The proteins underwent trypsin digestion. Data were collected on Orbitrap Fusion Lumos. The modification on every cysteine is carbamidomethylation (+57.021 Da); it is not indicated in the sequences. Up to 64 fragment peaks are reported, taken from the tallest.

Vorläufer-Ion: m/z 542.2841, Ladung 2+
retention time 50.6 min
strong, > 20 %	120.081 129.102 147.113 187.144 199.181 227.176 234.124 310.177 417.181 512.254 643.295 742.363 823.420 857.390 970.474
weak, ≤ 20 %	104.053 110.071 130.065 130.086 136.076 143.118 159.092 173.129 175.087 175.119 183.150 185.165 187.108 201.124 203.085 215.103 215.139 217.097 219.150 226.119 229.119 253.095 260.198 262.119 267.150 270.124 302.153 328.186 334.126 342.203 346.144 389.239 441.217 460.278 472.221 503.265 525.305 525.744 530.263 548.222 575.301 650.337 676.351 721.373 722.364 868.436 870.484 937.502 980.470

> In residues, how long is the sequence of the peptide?
Length: 9 residues.

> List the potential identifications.
  LLDVMAMYK	almost certain

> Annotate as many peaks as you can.
immonium M (104.053), y1-H2O (129.102), y1-NH3 (130.086), immonium Y (136.076), y1 (147.113), int. DV-CO (187.108), a2 (199.181), int. LD-CO (201.124), int. MA (203.085), int. DV (215.103), b2 (227.176), int. LD (229.119), int. VMA (302.153), y2 (310.177), int. LDV (328.186), int. MAM (334.126), b3 (342.203), int. DVM (346.144), int. DVMA (417.181), y3 (441.217), y4 (512.254), y5 (643.295), y6 (742.363), y7 (857.390), y8 (970.474)

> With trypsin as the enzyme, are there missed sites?
None present.

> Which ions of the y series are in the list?
y1, y2, y3, y4, y5, y6, y7 and y8.

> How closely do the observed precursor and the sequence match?
m/z (calc) = 542.2825; error = +3.0 ppm.

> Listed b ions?
b2 and b3.